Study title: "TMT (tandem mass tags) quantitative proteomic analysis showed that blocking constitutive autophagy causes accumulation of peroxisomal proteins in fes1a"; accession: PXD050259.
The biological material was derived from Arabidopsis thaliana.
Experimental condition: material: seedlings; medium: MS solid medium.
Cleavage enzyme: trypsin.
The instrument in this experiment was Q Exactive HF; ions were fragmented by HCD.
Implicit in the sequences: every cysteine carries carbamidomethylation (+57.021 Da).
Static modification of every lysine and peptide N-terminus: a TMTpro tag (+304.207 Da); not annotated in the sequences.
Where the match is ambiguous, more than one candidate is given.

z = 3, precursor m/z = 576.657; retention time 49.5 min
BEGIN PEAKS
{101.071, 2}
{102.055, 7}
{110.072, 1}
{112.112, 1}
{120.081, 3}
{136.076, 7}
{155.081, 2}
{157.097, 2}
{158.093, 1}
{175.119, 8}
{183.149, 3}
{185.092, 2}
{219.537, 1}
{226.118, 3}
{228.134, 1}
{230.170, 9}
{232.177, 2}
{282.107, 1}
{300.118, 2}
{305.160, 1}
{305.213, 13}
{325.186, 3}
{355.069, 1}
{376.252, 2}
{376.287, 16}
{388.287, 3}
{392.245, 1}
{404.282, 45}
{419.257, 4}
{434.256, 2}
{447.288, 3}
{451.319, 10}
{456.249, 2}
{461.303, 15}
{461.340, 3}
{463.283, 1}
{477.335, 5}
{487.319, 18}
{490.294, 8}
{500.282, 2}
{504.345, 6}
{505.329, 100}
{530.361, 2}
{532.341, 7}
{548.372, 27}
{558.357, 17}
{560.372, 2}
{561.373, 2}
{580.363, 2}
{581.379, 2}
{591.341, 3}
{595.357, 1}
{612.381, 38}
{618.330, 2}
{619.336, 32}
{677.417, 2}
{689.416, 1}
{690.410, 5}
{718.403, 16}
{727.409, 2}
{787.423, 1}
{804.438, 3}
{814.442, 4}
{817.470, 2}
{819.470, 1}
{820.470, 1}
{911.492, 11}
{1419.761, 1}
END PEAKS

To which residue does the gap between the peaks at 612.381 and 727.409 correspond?
The step is 115.028; aspartate (D) has residue mass 115.027 and matches it.

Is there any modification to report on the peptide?
No modifications to list.

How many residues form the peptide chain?
13 residues in total.

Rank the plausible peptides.
NAEVVPSDPQVIR
ID confidence: 0.99

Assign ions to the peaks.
{"Imm-Q": 101.07, "Imm-E": 102.06, "y1-NH3": 158.09, "y1": 175.12, "int. PSD-H2O": 282.11, "int. PSD": 300.12, "tag ion": 305.21, "int. PQV": 325.19, "b1": 419.26, "y8^2": 456.25, "b2": 490.29, "a3": 591.34, "y5-NH3": 595.36, "y5": 612.38, "b3": 619.34, "a4": 690.41, "b4": 718.40, "y6": 727.41, "y7": 814.44, "b5": 817.47, "y8": 911.49}

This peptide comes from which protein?
Histone acetyltransferase type B catalytic subunit (HAG2, Q9FJT8), residues 159 to 171; number of other genes with the same peptide: 2.

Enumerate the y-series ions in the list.
y1, y5, y6, y7 and y8.